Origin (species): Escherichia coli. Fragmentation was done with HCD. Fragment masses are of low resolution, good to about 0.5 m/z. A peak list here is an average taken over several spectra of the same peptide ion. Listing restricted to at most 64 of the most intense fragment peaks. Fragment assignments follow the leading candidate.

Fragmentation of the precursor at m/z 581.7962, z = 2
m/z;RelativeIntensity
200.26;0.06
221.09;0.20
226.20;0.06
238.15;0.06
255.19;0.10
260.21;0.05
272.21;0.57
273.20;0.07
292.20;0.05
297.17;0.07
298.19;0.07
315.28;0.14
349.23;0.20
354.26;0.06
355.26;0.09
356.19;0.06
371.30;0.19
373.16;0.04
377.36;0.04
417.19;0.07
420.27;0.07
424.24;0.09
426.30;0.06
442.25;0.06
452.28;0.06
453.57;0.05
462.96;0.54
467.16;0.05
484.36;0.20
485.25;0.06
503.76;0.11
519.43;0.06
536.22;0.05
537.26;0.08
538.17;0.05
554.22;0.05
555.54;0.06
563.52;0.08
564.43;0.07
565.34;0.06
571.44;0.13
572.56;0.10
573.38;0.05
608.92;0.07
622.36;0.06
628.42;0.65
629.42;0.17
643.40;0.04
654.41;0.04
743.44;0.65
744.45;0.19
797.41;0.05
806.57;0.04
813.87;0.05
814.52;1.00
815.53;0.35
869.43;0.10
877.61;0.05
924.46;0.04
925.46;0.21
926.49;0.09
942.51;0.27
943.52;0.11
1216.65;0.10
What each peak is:
272.21 → y2
371.30 → y3
484.36 → y4
571.44 → y5
628.42 → y6
743.44 → y7
814.52 → y8
942.51 → y9
221.09 → b2
349.23 → b3
420.27 → b4
255.19 → y2-17
354.26 → y3-17
797.41 → y8-17
924.46 → y9-18
925.46 → y9-17
462.96 → y9-18^2
485.25 → y4+i
629.42 → y6+i
744.45 → y7+i
815.53 → y8+i
926.49 → y9-17+i
943.52 → y9+i
Ranking:
- GYQADGSLVPR	secure
PTMs: none
Elemental formula: C50H79N15O17
Calculated mass: 1161.5778 Da
From protein: 5-oxoprolinase subunit A (pxpA, P75746)
Position in protein: 164-174
Protein's organism: Escherichia coli
Stretches of unproven order: G1-Y2, P10-R11